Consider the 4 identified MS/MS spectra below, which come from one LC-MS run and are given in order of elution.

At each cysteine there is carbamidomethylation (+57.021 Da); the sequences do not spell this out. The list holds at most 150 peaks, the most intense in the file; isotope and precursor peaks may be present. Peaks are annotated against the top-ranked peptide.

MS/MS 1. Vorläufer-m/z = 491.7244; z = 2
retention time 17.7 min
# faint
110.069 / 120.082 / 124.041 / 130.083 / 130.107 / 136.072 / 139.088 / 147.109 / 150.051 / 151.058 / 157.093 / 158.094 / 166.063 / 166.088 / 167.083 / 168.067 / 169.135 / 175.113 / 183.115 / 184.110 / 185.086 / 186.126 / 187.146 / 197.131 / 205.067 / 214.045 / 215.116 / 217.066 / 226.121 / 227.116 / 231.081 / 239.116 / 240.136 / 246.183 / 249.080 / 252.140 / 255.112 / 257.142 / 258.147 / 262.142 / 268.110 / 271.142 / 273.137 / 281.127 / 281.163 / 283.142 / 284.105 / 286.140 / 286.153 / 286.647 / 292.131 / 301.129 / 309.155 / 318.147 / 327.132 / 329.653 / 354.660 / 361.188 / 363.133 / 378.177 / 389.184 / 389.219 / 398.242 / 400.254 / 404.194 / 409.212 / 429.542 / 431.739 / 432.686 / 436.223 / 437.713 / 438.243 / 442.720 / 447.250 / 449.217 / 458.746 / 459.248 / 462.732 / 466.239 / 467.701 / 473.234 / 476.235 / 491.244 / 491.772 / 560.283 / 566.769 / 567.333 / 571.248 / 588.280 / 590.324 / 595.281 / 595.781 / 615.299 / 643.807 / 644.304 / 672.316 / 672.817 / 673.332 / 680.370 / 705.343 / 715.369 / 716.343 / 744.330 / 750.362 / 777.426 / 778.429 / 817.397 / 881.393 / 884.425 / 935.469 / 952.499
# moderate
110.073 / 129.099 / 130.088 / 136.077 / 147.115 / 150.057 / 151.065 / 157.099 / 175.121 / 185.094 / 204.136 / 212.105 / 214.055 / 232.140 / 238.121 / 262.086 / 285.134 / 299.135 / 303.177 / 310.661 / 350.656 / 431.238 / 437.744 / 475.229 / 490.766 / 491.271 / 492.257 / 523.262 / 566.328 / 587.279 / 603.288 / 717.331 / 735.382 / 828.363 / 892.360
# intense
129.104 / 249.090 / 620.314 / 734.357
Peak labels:
ion	m/z
y1 +R	175.121
y2 +G	232.140
y3 +A	303.177
y4 +Y	466.239
y5 +G	523.262
y6 +P	620.314
y6++	310.661
y7 +N	734.357
y8 +M[+15.9949]	881.393
b2 +TM[+15.9949]	249.090
b3 +N	363.133
y2-NH3	215.116
y3-NH3	286.153
y4-NH3	449.217
y6-NH3	603.288
y7-NH3	717.331
y8-CH4SO	817.397
y8-NH3++	432.686
b2-H2O	231.081
b3-CH4SO	299.135
b8-CH4SO	744.330
internal-M[+15.9949]N	262.086
internal-GYA	292.131
internal-PGY	318.147
internal-PGYA	389.184
immonium Y	136.077
Putative peptide: TM[+15.9949]NPGYAGR 99%
Precursor error: +0.4 ppm | Neutral mass: 981.434 Da

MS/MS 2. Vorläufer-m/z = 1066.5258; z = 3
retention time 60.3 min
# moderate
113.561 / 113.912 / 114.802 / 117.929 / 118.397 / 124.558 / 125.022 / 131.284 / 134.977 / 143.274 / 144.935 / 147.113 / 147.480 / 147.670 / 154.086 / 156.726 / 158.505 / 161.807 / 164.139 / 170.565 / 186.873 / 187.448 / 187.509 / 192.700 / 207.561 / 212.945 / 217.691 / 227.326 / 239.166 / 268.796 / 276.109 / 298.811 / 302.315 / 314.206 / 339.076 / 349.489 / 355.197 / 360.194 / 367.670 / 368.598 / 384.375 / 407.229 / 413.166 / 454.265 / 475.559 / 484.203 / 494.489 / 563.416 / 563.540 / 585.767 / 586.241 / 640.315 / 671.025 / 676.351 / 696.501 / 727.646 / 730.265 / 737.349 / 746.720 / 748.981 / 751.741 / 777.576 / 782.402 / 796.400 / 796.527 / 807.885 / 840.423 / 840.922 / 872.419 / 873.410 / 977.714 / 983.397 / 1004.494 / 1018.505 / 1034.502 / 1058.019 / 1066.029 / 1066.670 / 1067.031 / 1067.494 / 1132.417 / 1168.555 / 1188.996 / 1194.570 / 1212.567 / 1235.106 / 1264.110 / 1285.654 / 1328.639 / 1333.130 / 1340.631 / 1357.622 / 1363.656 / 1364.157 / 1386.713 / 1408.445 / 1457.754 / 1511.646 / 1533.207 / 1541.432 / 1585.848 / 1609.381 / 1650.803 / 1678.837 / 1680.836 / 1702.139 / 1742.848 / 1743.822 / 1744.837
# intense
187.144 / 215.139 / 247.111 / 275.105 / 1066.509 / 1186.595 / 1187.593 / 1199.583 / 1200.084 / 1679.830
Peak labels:
ion	m/z
y1 +K	147.113
y6	676.351
y10	1018.505
y12 +PA	1186.595
y13 +V	1285.654
y14 +T	1386.713
y15 +A	1457.754
y16 +K	1585.848
y21++	1058.019
y24++ +PGE	1199.583
y25++ +A	1235.106
y28++ +AEG	1363.656
b2 +TL	215.139
b3 +V	314.206
b13	1212.567
b5-H2O	454.265
b9-H2O	782.402
b13-H2O	1194.570
a2	187.144
internal-PGEE	413.166
internal-PGEEA	484.203
y12 13C	1187.593
y24++ 13C	1200.084
y28++ 13C	1364.157
Putative peptide: TLVSAAEGAPGEEAEAEKATVPAGEGVSLEEAK 90%
Precursor error: -2.1 ppm | Neutral mass: 3196.556 Da

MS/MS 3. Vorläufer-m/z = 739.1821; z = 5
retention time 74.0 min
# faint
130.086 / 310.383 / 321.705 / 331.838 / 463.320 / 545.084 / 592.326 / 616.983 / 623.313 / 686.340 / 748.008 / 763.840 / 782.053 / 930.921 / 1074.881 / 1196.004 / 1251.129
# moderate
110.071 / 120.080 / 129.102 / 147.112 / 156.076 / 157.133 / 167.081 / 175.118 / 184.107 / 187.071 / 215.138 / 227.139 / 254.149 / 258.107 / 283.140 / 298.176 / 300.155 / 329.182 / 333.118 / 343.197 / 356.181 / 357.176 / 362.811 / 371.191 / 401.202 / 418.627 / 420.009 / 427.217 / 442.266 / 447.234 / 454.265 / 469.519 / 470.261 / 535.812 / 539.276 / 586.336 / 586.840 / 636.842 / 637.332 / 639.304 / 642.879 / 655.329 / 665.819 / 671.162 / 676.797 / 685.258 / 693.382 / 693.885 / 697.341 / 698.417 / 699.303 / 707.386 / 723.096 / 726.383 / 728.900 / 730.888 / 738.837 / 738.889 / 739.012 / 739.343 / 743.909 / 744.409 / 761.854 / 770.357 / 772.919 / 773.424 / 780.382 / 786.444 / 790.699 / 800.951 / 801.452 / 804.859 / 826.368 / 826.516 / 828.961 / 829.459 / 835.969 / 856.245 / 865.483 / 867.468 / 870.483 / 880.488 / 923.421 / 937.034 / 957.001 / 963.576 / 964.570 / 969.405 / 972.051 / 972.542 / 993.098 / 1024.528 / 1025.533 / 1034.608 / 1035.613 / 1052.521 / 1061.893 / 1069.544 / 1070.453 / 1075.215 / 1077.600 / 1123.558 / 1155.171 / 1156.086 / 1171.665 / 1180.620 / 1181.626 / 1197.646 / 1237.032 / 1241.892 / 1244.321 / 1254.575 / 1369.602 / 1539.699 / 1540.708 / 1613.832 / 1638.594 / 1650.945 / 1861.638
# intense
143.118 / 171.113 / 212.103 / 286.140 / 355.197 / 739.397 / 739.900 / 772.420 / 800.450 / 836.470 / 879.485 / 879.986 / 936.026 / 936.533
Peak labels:
ion	m/z
y2 +PV	215.138
y6	698.417
y7 +K	826.516
y8 +H	963.576
y9 +A	1034.608
y10 +H	1171.665
y10++	586.336
y11++ +L	642.879
y13++ +SD	743.909
y14++ +L	800.450
y15++ +A	835.969
y16++ +S	879.485
y17++ +L	936.026
y30+++	1074.881
b2 +VA	171.113
b3 +D	286.140
b4 +A	357.176
b5 +L	470.261
b15	1539.699
b15++	770.357
y16-H2O++	870.483
a2	143.118
a4	329.182
a5	442.266
p-CH4SO^5	726.383
internal-ADA	258.107
internal-PNA	283.140
internal-DAL	300.155
internal-ALSA	343.197
internal-ADAL	371.191
internal-DALT	401.202
immonium H	110.071
y10++ 13C	586.840
y13++ 13C	744.409
y14++ 13C	800.951
y14++ 13C2	801.452
y15++ 13C	836.470
y16++ 13C	879.986
y16++ 13C2	880.488
y17++ 13C	936.533
y17++ 13C2	937.034
y9 13C	1035.613
y30+++ 13C	1075.215
b15 13C	1540.708
Putative peptide: VADALTNAVAHVDDM[+15.9949]PNALSALSDLHAHKLRVDPV 99%
Precursor error: -1.3 ppm | Neutral mass: 3690.874 Da

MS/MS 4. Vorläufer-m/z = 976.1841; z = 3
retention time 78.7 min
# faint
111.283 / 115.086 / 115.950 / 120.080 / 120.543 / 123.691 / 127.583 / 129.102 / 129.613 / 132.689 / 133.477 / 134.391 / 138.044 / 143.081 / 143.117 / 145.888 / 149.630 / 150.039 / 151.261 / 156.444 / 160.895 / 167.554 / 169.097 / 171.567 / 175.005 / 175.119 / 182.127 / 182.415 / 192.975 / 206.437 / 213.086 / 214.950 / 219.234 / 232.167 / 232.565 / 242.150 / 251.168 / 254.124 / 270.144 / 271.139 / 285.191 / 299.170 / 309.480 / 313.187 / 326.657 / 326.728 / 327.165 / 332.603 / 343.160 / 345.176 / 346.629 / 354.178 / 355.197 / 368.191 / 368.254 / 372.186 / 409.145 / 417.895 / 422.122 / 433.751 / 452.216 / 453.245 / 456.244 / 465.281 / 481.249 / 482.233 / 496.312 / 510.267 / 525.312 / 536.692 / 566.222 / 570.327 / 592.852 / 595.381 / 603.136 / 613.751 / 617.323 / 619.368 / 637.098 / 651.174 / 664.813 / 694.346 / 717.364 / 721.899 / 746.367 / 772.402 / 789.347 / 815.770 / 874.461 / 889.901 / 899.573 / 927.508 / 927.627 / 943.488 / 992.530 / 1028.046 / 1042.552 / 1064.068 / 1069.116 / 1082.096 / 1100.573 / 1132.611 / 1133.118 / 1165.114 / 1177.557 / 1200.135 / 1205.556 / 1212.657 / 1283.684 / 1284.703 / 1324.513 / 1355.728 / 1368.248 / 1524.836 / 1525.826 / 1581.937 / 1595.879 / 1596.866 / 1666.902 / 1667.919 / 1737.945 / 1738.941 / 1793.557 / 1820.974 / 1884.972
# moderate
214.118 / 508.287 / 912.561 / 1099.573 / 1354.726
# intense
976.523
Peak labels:
ion	m/z
y1 +R	175.119
y5	617.323
y6 +E	746.367
y7 +K	874.461
y10 +GPA	1099.573
y11 +I	1212.657
y12 +A	1283.684
y13 +A	1354.726
y15 +GI	1524.836
y16 +A	1595.879
y17 +A	1666.902
y18 +A	1737.945
y20++ +VM[+15.9949]	992.530
y21++ +A	1028.046
y25++	1200.135
b2 +AA	143.081
b3 +A	214.118
b4 +V	313.187
b12	943.488
b13 +V	1042.552
b23	1884.972
y19-CH4SO	1820.974
b6-H2O	453.245
b7-H2O	510.267
a2	115.086
a4	285.191
internal-PA	169.097
internal-AAV	242.150
internal-AAAG	271.139
internal-AAVG	299.170
internal-ATTA	345.176
y10 13C	1100.573
y13 13C	1355.728
y15 13C	1525.826
y17 13C	1667.919
y18 13C	1738.941
Putative peptide: AAAVGTGATTAAVM[+15.9949]AAAGIAAIGPAKELEAER 99%
Precursor error: +2.6 ppm | Neutral mass: 2925.530 Da

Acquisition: In terms of species, the sample is from Homo sapiens. Proteins from tissues or cells fractionated by SDS-PAGE (gel bands) or tryptic peptides fractionated by basic pH reversed-phase chromatography; fractions analysed by LC-MS/MS on LTQ Orbitrap Velos or Elite with high-resolution MS and MS/MS. The sample: clinical group: histologically normal; time: adult; material: frontal cortex; extract: basic reversed-phase peptide fractionation; method: basic reversed-phase fractionation, LTQ Orbitrap Elite; fraction: 08. The fragmentation method was HCD.